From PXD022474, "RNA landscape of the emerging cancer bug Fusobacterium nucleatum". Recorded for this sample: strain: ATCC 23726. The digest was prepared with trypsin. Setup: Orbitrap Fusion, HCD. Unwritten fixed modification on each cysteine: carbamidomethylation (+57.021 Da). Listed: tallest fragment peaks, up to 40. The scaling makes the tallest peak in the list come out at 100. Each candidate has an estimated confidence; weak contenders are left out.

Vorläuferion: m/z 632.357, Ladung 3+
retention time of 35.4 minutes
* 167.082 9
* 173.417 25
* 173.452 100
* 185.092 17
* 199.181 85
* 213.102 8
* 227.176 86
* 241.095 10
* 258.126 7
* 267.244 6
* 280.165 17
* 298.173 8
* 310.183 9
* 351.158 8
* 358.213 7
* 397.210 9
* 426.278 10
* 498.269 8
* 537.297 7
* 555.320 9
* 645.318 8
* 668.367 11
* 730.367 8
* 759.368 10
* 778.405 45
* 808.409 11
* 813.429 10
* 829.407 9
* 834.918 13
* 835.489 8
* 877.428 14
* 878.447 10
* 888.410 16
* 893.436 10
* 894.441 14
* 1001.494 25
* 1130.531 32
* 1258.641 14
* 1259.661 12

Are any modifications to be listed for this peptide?
No reportable modification.

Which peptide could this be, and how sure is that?
ILIPSLKEIENFTSYK [secure, 99%]

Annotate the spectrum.
227.176: b2; 199.181: a2; 778.405: y13^2; 1130.531: y9; 1001.494: y8; 185.092: internal PS; 888.410: y7; 1258.641: y10; 759.368: y6; 397.210: y3; 167.082: internal PS-H2O; 645.318: y5

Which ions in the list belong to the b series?
b2.

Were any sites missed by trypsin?
1 found, after K7.

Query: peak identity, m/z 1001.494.
At m/z 1001.494 the ion is y8, which denotes the last 8 residues (IENFTSYK), charge 1+.

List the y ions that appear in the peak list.
y3, y5, y6, y7, y8, y9, y10 and y13.